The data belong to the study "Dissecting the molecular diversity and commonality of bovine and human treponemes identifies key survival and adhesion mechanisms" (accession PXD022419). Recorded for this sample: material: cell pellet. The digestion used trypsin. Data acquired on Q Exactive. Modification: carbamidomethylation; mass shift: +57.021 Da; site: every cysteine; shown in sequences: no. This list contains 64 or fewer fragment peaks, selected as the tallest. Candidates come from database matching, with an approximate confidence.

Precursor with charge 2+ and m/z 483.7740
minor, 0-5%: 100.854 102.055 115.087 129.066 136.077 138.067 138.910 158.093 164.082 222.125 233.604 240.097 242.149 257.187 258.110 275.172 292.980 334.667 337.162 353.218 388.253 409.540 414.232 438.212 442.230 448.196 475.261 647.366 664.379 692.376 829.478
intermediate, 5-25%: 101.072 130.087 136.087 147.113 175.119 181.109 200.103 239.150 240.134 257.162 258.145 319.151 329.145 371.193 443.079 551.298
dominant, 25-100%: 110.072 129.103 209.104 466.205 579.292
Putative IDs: {"HAQELLQK": "almost certain"}
Mods: none | Calculated mass: 965.5294 Da | Error: +4.2 ppm | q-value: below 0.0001 | Protein: DNA repair protein RecN (recN, A0A0B7GVC1) | Residues: 551-558 | Observed mass: 965.533 Da | Stretches of unproven order: none
Peak assignments: 101.072 immonium Q, 102.055 immonium E, 110.072 immonium H, 129.103 y(1)-H2O, 130.087 y(1)-NH3, 147.113 y(1), 181.109 a(2), 200.103 int AQ, 209.104 b(2), 233.604 b(4)++, 240.097 int QE-H2O, 242.149 int LQ, 257.162 y(2)-H2O, 258.110 int QE, 258.145 y(2)-NH3, 275.172 y(2), 319.151 b(3)-H2O, 329.145 int AQE, 337.162 b(3), 371.193 int QEL, 388.253 y(3), 438.212 a(4), 442.230 int AQEL, 448.196 b(4)-H2O, 466.205 b(4), 475.261 p-NH3++, 551.298 a(5), 579.292 b(5), 664.379 a(6), 692.376 b(6), 829.478 y(7)